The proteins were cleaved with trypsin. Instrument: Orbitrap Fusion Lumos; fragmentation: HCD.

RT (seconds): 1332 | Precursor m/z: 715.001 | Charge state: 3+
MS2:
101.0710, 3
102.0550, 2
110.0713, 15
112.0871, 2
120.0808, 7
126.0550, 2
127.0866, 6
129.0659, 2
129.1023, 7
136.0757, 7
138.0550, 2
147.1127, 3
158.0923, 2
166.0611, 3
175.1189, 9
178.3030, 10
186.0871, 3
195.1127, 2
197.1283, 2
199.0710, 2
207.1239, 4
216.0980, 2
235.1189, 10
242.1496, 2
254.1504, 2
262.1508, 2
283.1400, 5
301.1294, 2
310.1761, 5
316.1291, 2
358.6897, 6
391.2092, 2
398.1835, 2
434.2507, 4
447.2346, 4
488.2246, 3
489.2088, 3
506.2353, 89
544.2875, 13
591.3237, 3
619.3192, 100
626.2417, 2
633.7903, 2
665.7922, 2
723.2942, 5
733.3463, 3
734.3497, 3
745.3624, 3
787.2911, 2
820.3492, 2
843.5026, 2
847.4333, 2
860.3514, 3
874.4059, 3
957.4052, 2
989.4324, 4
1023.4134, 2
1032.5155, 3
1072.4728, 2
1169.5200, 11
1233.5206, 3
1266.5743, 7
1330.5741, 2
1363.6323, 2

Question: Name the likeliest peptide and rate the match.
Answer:
1) RSFDIPPPPM[+15.9949]DESNPHYK, probability 99%

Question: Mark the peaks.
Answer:
147.1127 → y1
310.1761 → y2
447.2346 → y3
544.2875 → y4
745.3624 → y6
874.4059 → y7
989.4324 → y8
1233.5206 → y10
1330.5741 → y11
665.7922 → y11++
391.2092 → b3
506.2353 → b4
619.3192 → b5
358.6897 → b6++
129.1023 → y1-H2O
1072.4728 → y9-CH4SO
1169.5200 → y10-CH4SO
1266.5743 → y11-CH4SO
633.7903 → y11-CH4SO++
1363.6323 → y12-CH4SO
488.2246 → b4-H2O
489.2088 → b4-NH3
591.3237 → a5
195.1127 → internal-PP
207.1239 → internal-PH-CO
235.1189 → internal-PH
301.1294 → internal-HY
398.1835 → internal-PHY
102.0550 → imm. E
110.0713 → imm. H
112.0871 → imm. R-NH3
120.0808 → imm. F
136.0757 → imm. Y

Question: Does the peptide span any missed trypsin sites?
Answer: 1, on the C-terminal side of R1.

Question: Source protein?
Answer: Phosphoglycerate mutase (O3P69_017993, A0AAW0TIS7), residues 177 to 194.